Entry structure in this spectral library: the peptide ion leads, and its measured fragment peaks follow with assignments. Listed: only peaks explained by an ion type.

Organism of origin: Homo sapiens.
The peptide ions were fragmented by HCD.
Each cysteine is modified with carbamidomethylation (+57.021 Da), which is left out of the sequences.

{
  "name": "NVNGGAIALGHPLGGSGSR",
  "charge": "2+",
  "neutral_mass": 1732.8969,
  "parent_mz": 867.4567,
  "mz": [110.07,175.12,186.12,214.12,229.09,300.13,328.16,463.22,485.25,496.21,513.24,520.25,554.80,609.30,611.34,626.33,633.33,680.33,697.36,703.87,713.36,730.38,760.90,810.44,850.43,858.94,924.46,976.53,1004.53,1037.55,1108.59,1221.67,1292.70,1349.73,1406.75,1503.76,1520.80],
  "I": [12,6,45,22,8,14,4,6,5,12,11,17,7,7,6,5,5,8,5,7,5,100,17,5,6,10,66,6,11,39,63,26,7,9,18,5,18],
  "assignment": ["H immonium","y1","a2","b2","int(NGG)","int(NGGA)","b3","y5","a6","b6-NH3","b6","y6","y12++","b7-NH3","y13++","b7","y7","b8-NH3","b8","y16++","y8-NH3","y8","y17++","b9","b10-NH3","parent-NH3++","y10","a11","b11","y11","y12","y13","y14","y15","y16","y17-NH3","y17"]
}
Estimated probability: 0.99

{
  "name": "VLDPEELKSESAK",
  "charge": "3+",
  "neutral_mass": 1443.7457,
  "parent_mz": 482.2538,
  "mz": [129.10,130.09,147.11,185.09,185.16,199.11,201.12,213.09,213.16,217.08,218.15,227.10,229.12,241.08,242.18,259.09,305.18,324.12,328.19,342.13,356.14,434.22,437.24,446.24,469.23,471.17,501.76,503.24,510.76,521.25,550.28,559.29,597.32,607.80,608.29,616.80,631.34,649.35,673.34,744.42,762.43,873.46,891.47,1002.51,1020.52,1117.57],
  "I": [12,6,8,5,53,10,3,5,12,1,3,15,3,1,1,2,8,4,3,6,12,3,5,2,6,6,5,4,4,19,7,100,2,3,3,14,2,15,4,1,13,4,16,2,8,3],
  "assignment": ["y1-H2O","y1-NH3","y1","int(DP-CO)","a2","int(PE-CO)","y2-NH3","int(DP)","b2","int(SE)","y2","int(PE)","int(LD)","int(EE-H2O)","int(LK)","int(EE)","y3","int(DPE-H2O)","b3","int(DPE)","int(PEE)","y4","y8-H2O++","y8++","int(PEEL)","int(DPEE)","y9-H2O++","y5-H2O","y9++","y5","y10-H2O++","y10++","int(PEELK)","y11-H2O++","y11-NH3++","y11++","y6-H2O","y6","y12++","y7-H2O","y7","y8-H2O","y8","y9-H2O","y9","y10"]
}
Estimated probability: 0.99

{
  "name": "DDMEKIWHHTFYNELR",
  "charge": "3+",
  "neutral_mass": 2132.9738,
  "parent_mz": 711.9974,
  "mz": [159.09,175.12,203.07,231.06,239.11,261.09,288.20,324.14,362.10,491.14,531.26,540.26,599.79,608.80,635.31,692.83,693.33,694.35,701.83,702.33,705.99,706.33,732.32,749.37,758.37,822.42,841.42,877.94,878.44,886.95,918.39,942.47,952.46,1027.47,1055.46,1061.52,1079.53,1216.58],
  "I": [19,32,15,28,11,11,46,20,14,12,44,36,11,21,15,11,13,36,17,18,27,44,18,15,24,38,65,15,22,22,11,100,25,14,39,16,56,17],
  "assignment": ["W immonium","y1","a2","b2","int(HT)","int(ME)","y2","int(WH)","b3","b4","y8-H2O++","y8++","y9-H2O++","y9++","y14+++","y10-H2O++","y10-H2O++ isotope","y5","y10++","y10++ isotope","parent-H2O+++","parent-NH3+++","b6","y11-H2O++","y11++","y12++","y6","y13-H2O++","y13-NH3++","y13++","b7","y7","y14++","a8","b8","y8-H2O","y8","y9"]
}
Estimated probability: 0.99

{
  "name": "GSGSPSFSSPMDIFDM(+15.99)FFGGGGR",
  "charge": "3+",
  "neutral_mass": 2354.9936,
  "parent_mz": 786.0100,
  "mz": [120.08,158.09,175.12,232.14,289.16,346.19,386.18,403.21,410.14,533.25,550.28,697.35,780.39,844.38,895.41,959.41,1042.48,1106.48,1155.56,1219.57,1270.59,1334.59],
  "I": [65,5,7,5,8,17,7,92,17,7,94,72,45,36,60,50,100,72,9,6,11,12],
  "assignment": ["F immonium","y1-NH3","y1","y2","y3","y4","y5-NH3","y5","int(FDM(+15.99))","y6-NH3","y6","y7","y8-CH4SO","y8","y9-CH4SO","y9","y10-CH4SO","y10","y11-CH4SO","y11","y12-CH4SO","y12"]
}
Estimated probability: 0.99

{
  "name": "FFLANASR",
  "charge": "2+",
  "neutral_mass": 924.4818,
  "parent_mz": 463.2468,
  "mz": [120.08,157.13,158.09,175.12,185.13,233.16,245.12,261.16,262.15,267.15,295.14,299.17,316.16,333.19,408.23,430.20,447.23,501.24,518.27,614.32,631.35,778.42],
  "I": [80,3,2,5,2,4,2,2,2,62,25,2,2,3,2,3,18,2,53,3,100,15],
  "assignment": ["F immonium","int(LA-CO)","y1-NH3","y1","int(LA)","int(FL-CO)","y2-NH3","int(FL)","y2","a2","b2","int(LAN)","y3-NH3","y3","b3","y4-NH3","y4","y5-NH3","y5","y6-NH3","y6","y7"]
}
Estimated probability: 0.99